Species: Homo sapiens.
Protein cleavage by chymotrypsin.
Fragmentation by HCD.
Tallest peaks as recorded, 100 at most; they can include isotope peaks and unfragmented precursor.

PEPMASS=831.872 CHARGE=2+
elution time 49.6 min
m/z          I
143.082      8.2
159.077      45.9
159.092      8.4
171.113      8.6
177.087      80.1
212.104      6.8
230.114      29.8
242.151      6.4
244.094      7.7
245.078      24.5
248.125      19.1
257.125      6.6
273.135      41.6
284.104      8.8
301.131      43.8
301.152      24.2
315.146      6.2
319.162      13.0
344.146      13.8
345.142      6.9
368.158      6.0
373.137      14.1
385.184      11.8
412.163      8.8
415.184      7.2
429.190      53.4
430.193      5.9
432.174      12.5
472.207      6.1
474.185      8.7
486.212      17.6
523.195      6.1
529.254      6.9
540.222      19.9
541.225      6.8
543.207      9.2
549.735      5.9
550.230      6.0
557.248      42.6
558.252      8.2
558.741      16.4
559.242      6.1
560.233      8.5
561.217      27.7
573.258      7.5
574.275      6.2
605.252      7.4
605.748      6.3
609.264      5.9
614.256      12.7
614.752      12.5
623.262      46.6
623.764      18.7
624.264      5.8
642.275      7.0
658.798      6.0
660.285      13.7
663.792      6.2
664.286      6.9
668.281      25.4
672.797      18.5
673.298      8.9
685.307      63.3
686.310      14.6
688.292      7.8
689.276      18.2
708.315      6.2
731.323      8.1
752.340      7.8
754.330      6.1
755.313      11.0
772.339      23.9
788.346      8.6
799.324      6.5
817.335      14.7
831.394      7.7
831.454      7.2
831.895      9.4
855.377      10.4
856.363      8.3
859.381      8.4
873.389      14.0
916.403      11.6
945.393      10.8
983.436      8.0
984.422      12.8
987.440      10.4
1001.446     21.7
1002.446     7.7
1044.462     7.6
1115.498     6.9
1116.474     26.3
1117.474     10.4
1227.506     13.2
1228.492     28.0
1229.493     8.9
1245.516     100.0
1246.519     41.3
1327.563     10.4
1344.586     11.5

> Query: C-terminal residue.
The residue is alanine (A).

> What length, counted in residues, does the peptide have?
It has 16 residues.

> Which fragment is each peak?
177.087 y2 +SA
248.125 y3 +A
319.162 y4 +A
301.131 b2 +NW
429.190 b3 +Q
486.212 b4 +G
557.248 b5 +A
685.307 b6 +Q
772.339 b7 +S
873.389 b8 +T
1001.446 b9 +Q
1116.474 b10 +D
1245.516 b11 +E
1344.586 b12 +V
159.077 y2-18
230.114 y3-18
301.152 y4-18
284.104 b2-17
412.163 b3-17
540.222 b5-17
668.281 b6-17
754.330 b7-18
755.313 b7-17
855.377 b8-18
856.363 b8-17
983.436 b9-18
984.422 b9-17
1227.506 b11-18
1228.492 b11-17
1327.563 b12-17
273.135 a2
529.254 a5
143.082 int AA
171.113 int VA
242.151 int VAA
244.094 int QD
245.078 int DE
257.125 int QGA
315.146 int WQ
344.146 int DEV
345.142 int TQD
373.137 int QDE
385.184 int QGAQ
415.184 int DEVA
432.174 int STQD
472.207 int QDEV
474.185 int TQDE
159.092 imm. W
430.193 b3 M+1
541.225 b5-17 M+1
558.252 b5 M+1
686.310 b6 M+1
1002.446 b9 M+1
1117.474 b10 M+1
1229.493 b11-17 M+1
1246.519 b11 M+1

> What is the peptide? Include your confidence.
NWQGAQSTQDEVAASA, high, 99%

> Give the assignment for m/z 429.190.
m/z 429.190 represents b3, namely the first 3 residues (NWQ), charge 1+.